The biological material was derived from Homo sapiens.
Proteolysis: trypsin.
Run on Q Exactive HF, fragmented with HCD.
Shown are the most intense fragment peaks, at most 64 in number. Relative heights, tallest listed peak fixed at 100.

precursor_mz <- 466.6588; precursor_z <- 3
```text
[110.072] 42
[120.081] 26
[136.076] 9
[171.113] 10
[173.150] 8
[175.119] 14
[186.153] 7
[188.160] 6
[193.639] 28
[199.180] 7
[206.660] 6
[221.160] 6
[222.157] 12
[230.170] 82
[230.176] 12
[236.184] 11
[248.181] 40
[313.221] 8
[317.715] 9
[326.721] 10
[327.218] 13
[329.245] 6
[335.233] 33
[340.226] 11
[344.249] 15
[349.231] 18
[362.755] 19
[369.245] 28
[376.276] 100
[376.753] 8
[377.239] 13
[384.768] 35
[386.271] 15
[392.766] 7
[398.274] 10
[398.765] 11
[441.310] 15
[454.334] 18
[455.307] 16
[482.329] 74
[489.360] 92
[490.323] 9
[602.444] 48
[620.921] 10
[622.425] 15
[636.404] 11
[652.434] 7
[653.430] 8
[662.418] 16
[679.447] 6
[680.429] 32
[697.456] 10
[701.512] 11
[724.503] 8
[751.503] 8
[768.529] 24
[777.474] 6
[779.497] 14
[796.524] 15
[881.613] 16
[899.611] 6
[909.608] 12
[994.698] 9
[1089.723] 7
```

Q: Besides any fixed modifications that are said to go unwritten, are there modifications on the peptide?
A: Yes (a TMT 6/10/11-plex tag on the N-terminus and a TMT 6/10/11-plex tag on K8).

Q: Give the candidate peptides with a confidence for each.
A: {"[TMT6plex]-RLPTVLLK[TMT6plex]": "fairly high"}

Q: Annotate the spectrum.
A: {"193.639": "b1++", "230.170": "intact tag", "340.226": "b4-H2O++", "349.231": "b4++", "376.276": "y1", "386.271": "b1", "398.765": "b5++", "455.307": "b6++", "482.329": "b2-NH3", "489.360": "y2", "602.444": "y3", "679.447": "b4-H2O", "680.429": "b4-NH3", "697.456": "b4", "701.512": "y4", "768.529": "a5", "779.497": "b5-NH3", "796.524": "b5", "881.613": "a6", "899.611": "y6", "909.608": "b6"}

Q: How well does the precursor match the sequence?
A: Error in ppm: +0.7 (calculated m/z 466.6585).

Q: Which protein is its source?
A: U3 small nucleolar ribonucleoprotein protein IMP3 (IMP3, Q9NV31), residues 110 to 117.

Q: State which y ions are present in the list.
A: y1, y2, y3, y4 and y6.